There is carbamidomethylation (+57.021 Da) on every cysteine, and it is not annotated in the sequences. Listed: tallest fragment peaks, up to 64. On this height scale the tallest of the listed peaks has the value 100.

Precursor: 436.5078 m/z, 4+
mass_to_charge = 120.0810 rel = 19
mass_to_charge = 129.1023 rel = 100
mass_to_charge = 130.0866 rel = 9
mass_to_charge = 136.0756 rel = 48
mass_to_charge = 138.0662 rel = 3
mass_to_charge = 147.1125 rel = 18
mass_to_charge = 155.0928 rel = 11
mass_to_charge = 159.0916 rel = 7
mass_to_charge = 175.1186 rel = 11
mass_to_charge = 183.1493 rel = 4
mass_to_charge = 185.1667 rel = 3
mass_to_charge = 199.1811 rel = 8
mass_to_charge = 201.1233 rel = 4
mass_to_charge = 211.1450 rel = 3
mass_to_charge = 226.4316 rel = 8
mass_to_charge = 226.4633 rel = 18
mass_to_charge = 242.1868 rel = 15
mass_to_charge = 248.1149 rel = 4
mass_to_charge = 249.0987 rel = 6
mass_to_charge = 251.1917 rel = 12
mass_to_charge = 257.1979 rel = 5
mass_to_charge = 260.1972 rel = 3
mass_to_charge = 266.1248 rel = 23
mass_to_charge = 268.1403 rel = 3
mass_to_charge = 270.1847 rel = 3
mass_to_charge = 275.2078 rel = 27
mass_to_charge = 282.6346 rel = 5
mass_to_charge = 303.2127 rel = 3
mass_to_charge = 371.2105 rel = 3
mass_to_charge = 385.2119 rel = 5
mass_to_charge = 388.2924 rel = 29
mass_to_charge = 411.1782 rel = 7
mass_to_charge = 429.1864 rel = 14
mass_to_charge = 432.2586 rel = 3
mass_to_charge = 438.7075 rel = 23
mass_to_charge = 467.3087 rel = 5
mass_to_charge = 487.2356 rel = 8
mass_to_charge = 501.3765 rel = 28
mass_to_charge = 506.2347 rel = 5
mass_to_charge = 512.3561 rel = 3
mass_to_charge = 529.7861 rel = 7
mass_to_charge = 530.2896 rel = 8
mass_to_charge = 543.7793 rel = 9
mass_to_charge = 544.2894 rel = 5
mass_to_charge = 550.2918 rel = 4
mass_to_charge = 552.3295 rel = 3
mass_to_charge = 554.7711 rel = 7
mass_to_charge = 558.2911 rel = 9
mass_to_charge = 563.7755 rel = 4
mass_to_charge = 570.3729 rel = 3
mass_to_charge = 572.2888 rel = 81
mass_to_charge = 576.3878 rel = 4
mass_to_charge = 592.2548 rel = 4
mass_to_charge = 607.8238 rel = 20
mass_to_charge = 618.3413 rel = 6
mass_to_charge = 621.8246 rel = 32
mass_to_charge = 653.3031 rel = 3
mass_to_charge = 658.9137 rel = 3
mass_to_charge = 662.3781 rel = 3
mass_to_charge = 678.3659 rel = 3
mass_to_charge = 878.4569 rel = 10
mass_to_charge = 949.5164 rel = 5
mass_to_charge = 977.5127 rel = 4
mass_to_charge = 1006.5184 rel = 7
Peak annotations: 147.1125 (y(1)); 275.2078 (y(2)); 388.2924 (y(3)); 501.3765 (y(4)); 251.1917 (y(4)++); 512.3561 (y(9)++); 576.3878 (y(10)++); 266.1248 (b(2)); 429.1864 (b(3)); 592.2548 (b(4)); 438.7075 (b(6)++); 487.2356 (b(7)++); 543.7793 (b(8)++); 572.2888 (b(9)++); 621.8246 (b(10)++); 678.3659 (b(11)++); 129.1023 (y(1)-H2O); 130.0866 (y(1)-NH3); 257.1979 (y(2)-H2O); 248.1149 (b(2)-H2O); 249.0987 (b(2)-NH3); 411.1782 (b(3)-H2O); 563.7755 (b(9)-NH3++); 183.1493 (internal-PI-CO); 211.1450 (internal-PI); 242.1868 (internal-LK); 136.0756 (Imm-Y)
Best match: HQYYQRPIGVLLKK
How sure: high
Lower-ranked matches: n/a
Modifications: none; Error: +1.7 ppm; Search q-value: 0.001; Protein match: Cholesterol side-chain cleavage enzyme, mitochondrial (CYP11A1, P05108); Protein positions: 130-143; Precursor neutral mass: 1742.002 Da; Cleavage: one end was not made by the enzyme; Order taken from the database: H1-Q2

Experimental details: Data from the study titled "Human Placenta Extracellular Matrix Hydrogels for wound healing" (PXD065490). Taxon: Homo sapiens. Recorded for this sample: material: decellularized placental extracellular matrix. The proteins were cleaved with trypsin. Instrument | Orbitrap Exploris 480.